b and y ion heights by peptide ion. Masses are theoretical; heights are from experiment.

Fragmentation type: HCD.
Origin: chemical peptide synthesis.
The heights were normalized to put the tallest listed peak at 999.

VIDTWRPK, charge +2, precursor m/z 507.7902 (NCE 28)
147.113:20 y1;
213.160:210 b2;
244.166:80 y2;
328.187:70 b3;
344.200:20 y5^2;
401.714:100 y6^2;
458.256:220 y7^2;
586.346:100 y4;
687.394:210 y5;
771.415:20 b6;
802.421:999 y6;
915.505:160 y7

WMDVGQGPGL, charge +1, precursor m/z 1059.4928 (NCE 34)
132.102:20 y1;
189.123:30 y2;
286.176:999 y3;
318.127:200 b2;
343.198:819 y4;
433.154:739 b3;
471.256:90 y5;
528.278:120 y6;
532.222:100 b4;
589.244:110 b5;
627.346:20 y7;
717.302:80 b6;
774.324:80 b7

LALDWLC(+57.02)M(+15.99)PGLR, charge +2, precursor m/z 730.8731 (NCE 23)
175.119:130 y1;
185.128:310 b2;
288.203:30 y2;
298.213:150 b3;
345.224:30 y3;
413.239:340 b4;
442.277:649 y4;
524.757:120 y8^2;
582.270:110 y9^2;
589.313:260 y5;
599.319:390 b5;
638.812:559 y10^2;
674.331:100 y11^2;
712.403:360 b6;
749.343:999 y6;
862.427:619 y7;
872.433:110 b7;
1019.469:250 b8;
1048.507:400 y8;
1163.534:410 y9;
1276.618:90 y10;
1286.627:60 b11;
1347.655:10 y11

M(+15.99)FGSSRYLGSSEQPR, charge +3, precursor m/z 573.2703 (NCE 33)
175.119:40 y1;
272.172:70 y2;
295.111:50 b2;
341.652:10 b6^2;
352.133:20 b3;
400.230:90 y3;
423.184:10 b7^2;
529.273:50 y4;
596.807:20 y10^2;
616.305:90 y5;
640.323:80 y11^2;
683.839:170 y12^2;
703.337:120 y6;
712.350:999 y13^2;
760.358:230 y7;
785.884:310 y14^2;
873.442:40 y8;
1036.506:30 y9

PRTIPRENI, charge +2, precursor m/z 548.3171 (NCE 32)
254.161:500 b2;
425.748:250 b7^2;
468.293:500 b4;
482.770:500 b8^2;
628.341:500 y5;
842.473:999 y7

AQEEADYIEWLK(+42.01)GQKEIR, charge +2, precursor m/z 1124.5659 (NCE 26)
200.103:160 b2;
288.203:130 y2;
417.246:160 y3;
545.341:110 y4;
673.399:120 y5;
730.421:779 y6;
802.943:380 y12^2;
807.316:150 b7;
860.457:160 y13^2;
895.975:170 y14^2;
900.526:759 y7;
920.400:180 b8;
1013.610:410 y8;
1049.442:170 b9;
1199.690:629 y9;
1328.732:999 y10;
1441.816:410 y11;
1604.880:150 y12;
1719.906:130 y13

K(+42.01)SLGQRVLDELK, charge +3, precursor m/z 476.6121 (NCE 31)
147.113:250 y1;
258.145:150 b2;
260.197:280 y2;
356.709:20 b6^2;
371.229:140 b3;
389.239:100 y3;
406.243:40 b7^2;
462.785:10 b8^2;
500.793:30 y8^2;
504.266:40 y4;
520.298:120 b9^2;
529.304:300 y9^2;
584.820:50 b10^2;
585.846:569 y10^2;
617.350:40 y5;
629.362:999 y11^2;
641.362:10 b11^2;
712.410:20 b6;
716.419:20 y6;
811.478:20 b7;
1039.589:50 b9;
1057.600:30 y9;
1168.632:70 b10

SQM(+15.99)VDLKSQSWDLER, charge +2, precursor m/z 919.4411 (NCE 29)
175.119:229 y1;
216.098:442 b2;
304.162:82 y2;
363.133:328 b3;
417.246:360 y3;
462.202:98 b4;
532.273:115 y4;
574.788:49 y9^2;
577.229:213 b5;
631.330:98 y10^2;
688.844:65 y11^2;
690.313:98 b6;
718.352:115 y5;
738.378:82 y12^2;
805.384:262 y6;
811.896:229 y13^2;
818.408:16 b7;
875.925:16 y14^2;
905.440:49 b8;
933.442:180 y7;
1020.474:999 y8;
1148.569:524 y9;
1261.654:360 y10;
1376.680:393 y11;
1421.637:49 b12;
1475.749:180 y12;
1622.784:16 y13

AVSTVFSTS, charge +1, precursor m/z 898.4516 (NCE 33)
171.113:913 b2;
207.098:228 y2;
258.145:314 b3;
294.130:57 y3;
359.193:999 b4;
441.198:143 y4;
458.261:485 b5;
540.266:86 y5;
605.329:86 b6

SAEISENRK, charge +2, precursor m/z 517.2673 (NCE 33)
147.113:30 y1;
159.076:470 b2;
288.119:490 b3;
303.214:20 y2;
317.169:60 y5^2;
373.711:100 y6^2;
401.203:20 b4;
417.257:130 y3;
438.233:150 y7^2;
473.751:100 y8^2;
546.299:130 y4;
633.331:999 y5;
746.416:500 y6;
875.458:340 y7;
887.422:20 b8;
946.495:10 y8

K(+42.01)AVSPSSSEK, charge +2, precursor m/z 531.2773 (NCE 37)
147.113:100 y1;
242.150:949 b2;
276.155:60 y2;
317.656:30 y6^2;
341.218:480 b3;
363.187:160 y3;
428.250:50 b4;
450.219:190 y4;
537.251:140 y5;
634.304:999 y6;
721.336:939 y7;
786.399:80 b8;
820.405:909 y8;
891.442:420 y9

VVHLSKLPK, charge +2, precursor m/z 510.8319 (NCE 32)
147.113:50 y1;
199.144:60 b2;
244.166:360 y2;
336.203:260 b3;
357.250:40 y3;
411.763:999 y7^2;
437.779:20 b8^2;
449.287:60 b4;
461.298:160 y8^2;
485.345:20 y4;
536.319:30 b5;
572.377:150 y5;
664.414:50 b6;
685.461:180 y6;
777.498:80 b7;
822.520:150 y7